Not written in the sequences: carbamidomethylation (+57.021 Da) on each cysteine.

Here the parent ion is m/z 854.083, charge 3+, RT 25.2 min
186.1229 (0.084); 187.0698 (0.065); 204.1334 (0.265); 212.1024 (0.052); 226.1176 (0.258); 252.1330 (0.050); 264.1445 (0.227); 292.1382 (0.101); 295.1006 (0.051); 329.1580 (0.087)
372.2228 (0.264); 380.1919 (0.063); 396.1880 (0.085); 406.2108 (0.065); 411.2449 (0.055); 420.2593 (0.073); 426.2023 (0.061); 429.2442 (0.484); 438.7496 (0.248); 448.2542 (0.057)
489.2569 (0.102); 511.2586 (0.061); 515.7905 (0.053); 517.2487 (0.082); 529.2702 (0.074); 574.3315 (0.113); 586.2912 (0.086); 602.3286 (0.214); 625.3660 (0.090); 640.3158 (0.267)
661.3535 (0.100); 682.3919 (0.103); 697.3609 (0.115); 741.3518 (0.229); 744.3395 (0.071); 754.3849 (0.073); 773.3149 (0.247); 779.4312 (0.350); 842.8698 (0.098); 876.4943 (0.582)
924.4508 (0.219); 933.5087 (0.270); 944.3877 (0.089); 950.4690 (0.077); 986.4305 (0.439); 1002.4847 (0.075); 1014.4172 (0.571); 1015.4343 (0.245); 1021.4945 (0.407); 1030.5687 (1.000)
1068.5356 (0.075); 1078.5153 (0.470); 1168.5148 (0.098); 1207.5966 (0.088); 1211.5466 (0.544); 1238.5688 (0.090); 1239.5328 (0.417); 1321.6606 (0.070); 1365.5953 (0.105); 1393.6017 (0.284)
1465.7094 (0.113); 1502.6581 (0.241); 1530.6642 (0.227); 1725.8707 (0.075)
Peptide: GDRGENGSP[Oxidation]GAPGAPGHPGPPGPVGPAGK (likely, 70%)
Observed mass: 2559.227 Da
Fragment annotation: {"204.13": "y2+", "372.22": "y4+", "429.24": "y5+", "625.37": "y7+", "682.39": "y8+", "779.43": "y9+", "876.49": "y10+", "438.75": "y10++", "933.51": "y11+", "1030.57": "y12+", "515.79": "y12++", "661.35": "y15++", "329.16": "b3+", "773.31": "b8+", "1014.42": "b11+", "1168.51": "b13+", "1239.53": "b14+", "1393.60": "b16+", "1530.66": "b17+", "842.87": "b19++", "186.12": "y2-H2O+", "986.43": "a11+", "187.07": "int(GE)", "226.12": "int(GAP)", "252.13": "int(PGP)", "292.14": "int(PGH)", "380.19": "int(PGAPG)", "396.19": "int(P[Oxidation]GAPG)", "406.21": "int(PGPPG)", "448.25": "int(PPGPV)", "517.25": "int(PGAPGH)"}

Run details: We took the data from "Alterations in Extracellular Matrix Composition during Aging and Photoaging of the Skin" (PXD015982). Sample from Homo sapiens. Cryo-milled skin was extracted step-wise into a cellular fraction (NaCl/CHAPS), a soluble ECM fraction (chaotrope) and an insoluble ECM fraction (CNBr digest). Each fraction was digested by FASP with trypsin and analysed by nanoLC C18 120-min gradient on an LTQ Orbitrap Velos with top-20 CID. Experimental condition: material: skin, forearm (sun-exposed); extract: insoluble ECM fraction (CNBr digest). The enzyme used for digestion was trypsin. Acquired on LTQ Orbitrap Velos with HCD.